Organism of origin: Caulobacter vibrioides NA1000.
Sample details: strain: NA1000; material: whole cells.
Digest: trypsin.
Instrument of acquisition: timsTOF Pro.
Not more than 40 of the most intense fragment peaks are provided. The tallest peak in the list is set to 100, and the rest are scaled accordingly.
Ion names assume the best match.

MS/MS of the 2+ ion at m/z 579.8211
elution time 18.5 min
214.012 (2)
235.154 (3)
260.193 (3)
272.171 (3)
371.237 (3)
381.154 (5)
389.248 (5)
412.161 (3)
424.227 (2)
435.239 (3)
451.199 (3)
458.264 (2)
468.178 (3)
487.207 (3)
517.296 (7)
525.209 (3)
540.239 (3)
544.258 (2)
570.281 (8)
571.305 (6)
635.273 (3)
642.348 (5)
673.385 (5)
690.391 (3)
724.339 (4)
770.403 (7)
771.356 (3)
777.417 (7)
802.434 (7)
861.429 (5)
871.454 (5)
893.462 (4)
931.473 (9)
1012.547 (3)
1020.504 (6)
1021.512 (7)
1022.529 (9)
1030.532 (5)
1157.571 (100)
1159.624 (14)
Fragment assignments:
931.473: y8
517.296: y4
802.434: y7
770.403: b7
571.305: precursor-NH3++
673.385: y6
642.348: b6
1030.532: y9
1012.547: b9
260.193: y2
Candidates, best first:
1. KVEEGVQELK [0.99]
Mods: none
Molecular formula: C50H87N13O18
Calculated monoisotopic mass: 1157.6292 Da
Bond coverage: 8 of 9
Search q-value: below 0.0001
Source protein: Zinc metalloprotease (CCNA_01955, A0A0H3C7U4)
Protein positions: 368-377
Order not shown by the fragments: G5-V6